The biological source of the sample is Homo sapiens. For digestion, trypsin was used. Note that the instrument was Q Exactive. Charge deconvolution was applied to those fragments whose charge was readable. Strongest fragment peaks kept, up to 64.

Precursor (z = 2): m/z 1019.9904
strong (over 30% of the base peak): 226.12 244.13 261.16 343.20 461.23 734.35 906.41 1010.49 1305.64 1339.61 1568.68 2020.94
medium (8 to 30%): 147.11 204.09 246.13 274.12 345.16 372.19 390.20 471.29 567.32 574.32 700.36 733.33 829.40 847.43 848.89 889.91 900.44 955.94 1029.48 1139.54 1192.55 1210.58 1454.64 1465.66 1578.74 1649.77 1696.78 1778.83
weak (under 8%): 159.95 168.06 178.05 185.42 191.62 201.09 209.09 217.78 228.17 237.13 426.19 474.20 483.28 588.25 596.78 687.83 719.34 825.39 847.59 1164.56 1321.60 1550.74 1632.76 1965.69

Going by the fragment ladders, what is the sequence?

The neutral mass is 2037.966 Da for the 2+ precursor at m/z 1019.9904.

y series, C-terminal end first, starting from the mass of water plus a proton (19.018):
y1 147.11: +128.09 = K
y2 261.16: +114.05 = N
y3 390.20: +129.04 = E
y4 461.23: +71.03 = A
y5 574.32: +113.09 = L/I
y6 734.35: +160.03 = C(+57.02)
y7 847.43: +113.08 = L/I
y8 1010.49: +163.06 = Y
y9 1139.54: +129.05 = E
y10 1210.58: +71.04 = A
y11 1339.61: +129.03 = E
y12 1454.64: +115.03 = D
y13 1568.68: +114.04 = N
y14 1696.78: +128.10 = K
Spacing between the final y ion and MH+: 342.19 = a gap that fits R + W (order open)

Reading the b ions from the N-terminus, with a proton (1.007) as the start:
b2 228.17: +227.16 = a gap that fits K + V (order open)
b3 343.20: +115.03 = D
b4 471.29: +128.09 = K
b6 700.36: +229.07 = a gap that fits D + N (order open)
b7 829.40: +129.04 = E
b8 900.44: +71.04 = A
b9 1029.48: +129.04 = E
b10 1192.55: +163.07 = Y
b11 1305.64: +113.09 = L/I
b12 1465.66: +160.02 = C(+57.02)
b13 1578.74: +113.08 = L/I
b14 1649.77: +71.03 = A
b15 1778.83: +129.06 = E
End of the b ladder to MH+ - H2O: 242.13 = a gap that fits E + L/I, or K + N (order open)

Putting the steps together: [227.16 Da]DKNDEAEYLC[Carbamidomethyl]LAENK. This is not a full sequence. Read L as L or I.

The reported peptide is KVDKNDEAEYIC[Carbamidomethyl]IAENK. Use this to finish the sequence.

Gap 227.16 -> KV (227.163)
Whole peptide: calculated 2037.968 Da, measured 2037.966.

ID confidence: 0.99
Peak annotations:
  147.11 y1+
  201.09 int EA
  228.17 b2+
  244.13 y2-NH3+
  246.13 int IC[Carbamidomethyl]-CO
  261.16 y2+
  274.12 int IC[Carbamidomethyl]
  343.20 b3+
  345.16 int C[Carbamidomethyl]IA
  372.19 y3-H2O+
  390.20 y3+
  461.23 y4+
  471.29 b4+
  474.20 int C[Carbamidomethyl]IAE
  567.32 b5-H2O+
  574.32 y5+
  596.78 b10++
  700.36 b6+
  733.33 b12++
  734.35 y6+
  825.39 b14++
  829.40 b7+
  847.43 y7+
  848.89 y14++
  889.91 b15++
  900.44 b8+
  906.41 y15++
  955.94 y16++
  1010.49 y8+
  1029.48 b9+
  1139.54 y9+
  1164.56 a10+
  1192.55 b10+
  1210.58 y10+
  1305.64 b11+
  1321.60 y11-H2O+
  1339.61 y11+
  1454.64 y12+
  1465.66 b12+
  1550.74 a13+
  1568.68 y13+
  1578.74 b13+
  1632.76 b14-NH3+
  1649.77 b14+
  1696.78 y14+
  1778.83 b15+